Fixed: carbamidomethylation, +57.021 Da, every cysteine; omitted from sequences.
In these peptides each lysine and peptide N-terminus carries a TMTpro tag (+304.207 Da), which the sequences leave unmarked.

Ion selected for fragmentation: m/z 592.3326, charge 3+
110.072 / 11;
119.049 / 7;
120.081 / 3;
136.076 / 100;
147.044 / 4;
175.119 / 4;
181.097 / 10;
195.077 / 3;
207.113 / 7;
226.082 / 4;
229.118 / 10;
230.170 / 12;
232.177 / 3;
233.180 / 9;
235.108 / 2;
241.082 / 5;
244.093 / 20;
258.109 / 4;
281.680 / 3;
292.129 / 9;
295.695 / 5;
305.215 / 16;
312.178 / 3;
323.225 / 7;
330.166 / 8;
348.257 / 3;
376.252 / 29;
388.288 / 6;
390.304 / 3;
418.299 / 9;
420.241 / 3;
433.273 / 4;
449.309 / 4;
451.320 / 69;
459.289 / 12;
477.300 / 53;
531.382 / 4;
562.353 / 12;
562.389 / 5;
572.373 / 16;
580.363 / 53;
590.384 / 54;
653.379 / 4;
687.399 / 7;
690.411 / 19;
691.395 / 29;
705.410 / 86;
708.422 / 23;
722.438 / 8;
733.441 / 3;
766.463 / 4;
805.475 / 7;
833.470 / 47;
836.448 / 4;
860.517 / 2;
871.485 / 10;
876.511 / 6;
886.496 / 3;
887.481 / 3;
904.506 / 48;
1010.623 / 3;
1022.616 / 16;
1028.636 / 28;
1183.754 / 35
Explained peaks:
imm(Y) 136.08
internal-AY-CO 207.11
internal-LD 229.12
internal-AY 235.11
internal-DQ 244.09
internal-QE 258.11
y2-H2O^2 281.68
internal-YQ 292.13
whole tag 305.22
internal-TLD 330.17
a1 348.26
b1 376.25
a2 449.31
y1 451.32
b2-H2O 459.29
b2 477.30
y2-H2O 562.35
a3 562.39
b3-H2O 572.37
y2 580.36
b3 590.38
b4-H2O 687.40
y3-H2O 690.41
y3-NH3 691.40
b4 705.41
y3 708.42
a5 805.48
b5 833.47
y4 871.49
a6 876.51
b6-H2O 886.50
b6-NH3 887.48
b6 904.51
Putative IDs:
#1 ATLDQAYQEK	0.99
Precursor mass error: +0.1 ppm | Intensity explained: 78% | Bond coverage: 9 of 9 | From protein: Nestin (NES, A0A9F2R6X5) | Residues: 70-79 | Neutral mass: 1773.976 Da

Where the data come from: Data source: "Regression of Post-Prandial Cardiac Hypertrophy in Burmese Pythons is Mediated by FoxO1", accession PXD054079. Taxonomy: Python bivittatus. The sample: material: heart ventricle tissue; mixed: pooled feeding timepoints (TMT multiplex). Protease for the digest: trypsin. The instrument used was Q Exactive HF-X. Charge deconvolution was applied to those fragments whose charge was readable.